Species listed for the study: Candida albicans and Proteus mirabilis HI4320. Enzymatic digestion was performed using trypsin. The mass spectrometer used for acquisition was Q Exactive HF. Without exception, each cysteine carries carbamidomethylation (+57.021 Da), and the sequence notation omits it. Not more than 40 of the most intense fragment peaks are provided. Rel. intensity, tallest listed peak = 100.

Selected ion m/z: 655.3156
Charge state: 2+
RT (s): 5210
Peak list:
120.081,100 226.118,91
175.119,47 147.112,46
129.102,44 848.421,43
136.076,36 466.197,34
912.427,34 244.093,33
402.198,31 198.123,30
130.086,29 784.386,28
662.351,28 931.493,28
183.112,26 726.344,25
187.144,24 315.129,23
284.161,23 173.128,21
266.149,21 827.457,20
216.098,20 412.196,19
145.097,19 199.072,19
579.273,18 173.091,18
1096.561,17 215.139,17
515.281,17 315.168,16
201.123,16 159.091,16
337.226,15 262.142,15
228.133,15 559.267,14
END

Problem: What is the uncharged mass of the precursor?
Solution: That works out to 1308.617 Da: (m/z − 1.00728) × 2.

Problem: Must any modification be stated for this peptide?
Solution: Yes - oxidation on M9.

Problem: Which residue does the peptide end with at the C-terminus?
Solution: The residue is lysine (K).

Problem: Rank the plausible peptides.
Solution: ATPQWFIGM[Oxidation]DK [99%]

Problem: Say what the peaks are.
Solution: imm. F = 120.081 | y1 = 147.112 | y1-H2O = 129.102 | y4 = 466.197 | y7 = 912.427 | y4-CH4SO = 402.198 | y1-NH3 = 130.086 | y6-CH4SO = 662.351 | y6 = 726.344 | int(PQW) = 412.196 | a2 = 145.097 | y5 = 579.273 | b2 = 173.091 | y5-CH4SO = 515.281 | imm. W = 159.091 | y2 = 262.142 | int(PQWF) = 559.267

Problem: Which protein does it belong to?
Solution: Isoleucine--tRNA ligase (ileS, B4F2T5, Proteus mirabilis), residues 416 to 426.

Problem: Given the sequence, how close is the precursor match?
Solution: A theoretical m/z of 655.3159 puts the error at -0.5 ppm.

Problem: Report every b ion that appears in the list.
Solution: b2.

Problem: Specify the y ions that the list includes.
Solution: y1, y2, y4, y5, y6 and y7.